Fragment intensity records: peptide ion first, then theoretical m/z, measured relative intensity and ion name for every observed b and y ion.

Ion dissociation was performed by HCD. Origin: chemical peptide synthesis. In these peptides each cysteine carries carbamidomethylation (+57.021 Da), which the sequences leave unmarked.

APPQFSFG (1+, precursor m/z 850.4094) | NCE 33
169.097 | 47 b2
223.108 | 8 y2
266.150 | 10 b3
394.208 | 39 b4
457.208 | 3 y4
541.277 | 34 b5
628.309 | 11 b6
682.320 | 27 y6
775.377 | 9 b7
779.372 | 100 y7

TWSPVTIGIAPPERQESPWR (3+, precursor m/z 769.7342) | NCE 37
175.119 | 29 y1
288.134 | 52 b2
375.166 | 7 b3
458.251 | 8 y3
479.746 | 7 y7++
545.283 | 26 y4
592.794 | 4 y9++
641.320 | 45 y10++
674.326 | 5 y5
676.839 | 27 y11++
733.381 | 16 y12++
761.892 | 96 y13++
802.384 | 8 y6
818.434 | 43 y14++
868.958 | 83 y15++
918.492 | 21 y16++
958.485 | 9 y7
967.018 | 91 y17++
1010.534 | 100 y18++

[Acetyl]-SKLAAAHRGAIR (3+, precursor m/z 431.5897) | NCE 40
175.119 | 91 y1
258.145 | 6 b2
286.685 | 4 y5++
288.203 | 6 y2
355.214 | 9 y6++
359.240 | 4 y3
371.229 | 7 b3
390.733 | 11 y7++
416.262 | 43 y4
426.252 | 23 y8++
461.770 | 100 y9++
518.312 | 98 y10++
582.360 | 10 y11++

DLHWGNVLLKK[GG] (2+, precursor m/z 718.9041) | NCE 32
261.156 | 70 y1
366.177 | 100 b3
389.251 | 73 y2
443.279 | 27 y7++
502.335 | 27 y3
552.257 | 20 b4
604.849 | 75 y9++
609.278 | 13 b5
615.419 | 11 y4
723.321 | 13 b6
822.389 | 28 b7
885.552 | 67 y7
935.473 | 35 b8
1048.557 | 31 b9
1071.631 | 78 y8
1176.652 | 13 b10

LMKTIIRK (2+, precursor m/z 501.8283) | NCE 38
147.113 | 23 y1
303.214 | 5 y2
315.719 | 3 y5++
379.766 | 13 y6++
416.298 | 10 y3
445.286 | 6 y7++
529.382 | 25 y4
630.430 | 100 y5
758.525 | 67 y6
889.565 | 18 y7

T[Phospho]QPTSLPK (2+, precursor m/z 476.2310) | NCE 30
147.113 | 2 y1
244.166 | 17 y2
321.695 | 13 y6++
357.250 | 2 y3
444.282 | 3 y4
545.329 | 5 y5
642.382 | 100 y6
770.441 | 4 y7

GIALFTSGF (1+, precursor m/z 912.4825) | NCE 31
166.086 | 12 y1
171.113 | 19 b2
223.108 | 12 y2
242.150 | 100 b3
310.140 | 15 y3
355.234 | 26 b4
411.187 | 14 y4
502.302 | 6 b5
558.256 | 7 y5

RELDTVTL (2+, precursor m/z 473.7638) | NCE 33
132.102 | 40 y1
233.150 | 79 y2
286.151 | 2 b2
308.158 | 2 b5++
399.235 | 4 b3
408.217 | 12 b7++
514.262 | 55 b4
615.310 | 100 b5
714.378 | 71 b6
815.426 | 18 b7

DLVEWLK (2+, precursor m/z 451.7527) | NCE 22
147.113 | 4 y1
229.118 | 50 b2
260.197 | 4 y2
328.187 | 7 b3
337.697 | 6 y5++
394.239 | 2 y6++
446.276 | 10 y3
457.229 | 2 b4
575.319 | 41 y4
643.309 | 1 b5
674.387 | 100 y5

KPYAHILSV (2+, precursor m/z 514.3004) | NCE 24
118.086 | 5 y1
205.118 | 60 y2
226.155 | 5 b2
299.161 | 5 b5++
318.202 | 19 y3
355.703 | 47 b6++
389.218 | 2 b3
412.245 | 100 b7++
431.286 | 4 y4
450.253 | 10 y8++
455.761 | 90 b8++
460.255 | 5 b4
568.345 | 5 y5
597.314 | 34 b5
639.382 | 4 y6
710.398 | 52 b6
802.446 | 8 y7
823.482 | 54 b7
899.499 | 29 y8
910.515 | 5 b8

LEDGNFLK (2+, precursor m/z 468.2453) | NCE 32
147.113 | 12 y1
243.134 | 27 b2
260.197 | 16 y2
261.158 | 1 y4++
358.161 | 3 b3
407.265 | 11 y3
521.308 | 3 y4
578.330 | 32 y5
693.357 | 100 y6
822.399 | 75 y7